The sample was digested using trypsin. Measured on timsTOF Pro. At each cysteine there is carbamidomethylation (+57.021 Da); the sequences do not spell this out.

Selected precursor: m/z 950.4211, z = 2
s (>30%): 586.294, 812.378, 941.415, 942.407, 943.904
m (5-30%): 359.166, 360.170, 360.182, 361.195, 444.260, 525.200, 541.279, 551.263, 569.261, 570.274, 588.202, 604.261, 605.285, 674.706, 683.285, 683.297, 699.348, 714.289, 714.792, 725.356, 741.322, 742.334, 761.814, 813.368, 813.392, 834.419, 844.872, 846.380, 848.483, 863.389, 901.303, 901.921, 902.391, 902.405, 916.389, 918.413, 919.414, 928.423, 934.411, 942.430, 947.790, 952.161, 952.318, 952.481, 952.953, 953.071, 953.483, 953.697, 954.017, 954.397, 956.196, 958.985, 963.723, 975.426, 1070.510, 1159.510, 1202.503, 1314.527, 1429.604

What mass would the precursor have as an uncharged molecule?
1898.828 Da [(m/z − 1.00728) × 2].

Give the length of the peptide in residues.
The peptide is 15 residues long.

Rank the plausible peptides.
PNFINNCLDAHNEWR
How sure: 99%
Could also be: none close

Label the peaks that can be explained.
y2 (361.195), y6 (812.378), y11++ (714.792), y13++ (844.872), y14++ (901.921), b3 (359.166), b5 (586.294), b10 (1159.510), b14++ (863.389), b5-NH3 (569.261), b6-NH3 (683.297), b13-NH3++ (761.814), precursor-H2O++ (941.415)

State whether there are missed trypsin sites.
Count: 0.

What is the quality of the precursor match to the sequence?
The theoretical value, m/z 950.4314, yields a relative error of -10.8 ppm.

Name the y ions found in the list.
y2, y6, y11, y13 and y14.